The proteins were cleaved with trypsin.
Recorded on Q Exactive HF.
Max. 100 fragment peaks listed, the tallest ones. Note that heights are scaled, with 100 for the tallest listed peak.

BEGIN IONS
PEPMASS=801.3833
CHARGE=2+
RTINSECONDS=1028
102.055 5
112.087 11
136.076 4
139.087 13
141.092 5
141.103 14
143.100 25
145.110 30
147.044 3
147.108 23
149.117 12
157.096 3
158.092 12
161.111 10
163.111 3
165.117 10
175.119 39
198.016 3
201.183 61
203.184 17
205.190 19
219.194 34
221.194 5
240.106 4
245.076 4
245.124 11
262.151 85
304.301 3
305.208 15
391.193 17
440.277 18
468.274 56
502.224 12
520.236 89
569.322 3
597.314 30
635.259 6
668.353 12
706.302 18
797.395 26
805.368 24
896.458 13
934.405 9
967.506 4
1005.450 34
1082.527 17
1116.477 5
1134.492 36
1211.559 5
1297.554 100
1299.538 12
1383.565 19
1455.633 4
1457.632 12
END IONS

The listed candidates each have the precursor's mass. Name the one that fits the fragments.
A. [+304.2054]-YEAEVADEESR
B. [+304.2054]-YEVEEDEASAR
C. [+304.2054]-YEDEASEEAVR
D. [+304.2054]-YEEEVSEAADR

[+304.2054]-YEAEVADEESR, choice A. Per candidate, the matched b and y ions number 18 for A, 5 for B, 5 for C and 5 for D.

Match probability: 99%
Peak annotations:
y1 +R	175.119
y2 +S	262.151
y3 +E	391.193
y4 +E	520.236
y5 +D	635.259
y6 +A	706.302
y7 +V	805.368
y8 +E	934.405
y9 +A	1005.450
y10 +E	1134.492
b1 +[+304.2054]-Y	468.274
b2 +E	597.314
b3 +A	668.353
b4 +E	797.395
b5 +V	896.458
b6 +A	967.506
b7 +D	1082.527
b8 +E	1211.559
y1-NH3	158.092
y2-NH3	245.124
y4-H2O	502.224
y10-H2O	1116.477
a1	440.277
a2	569.322
int(DE)	245.076
imm E	102.055
imm R-NH3	112.087
imm Y	136.076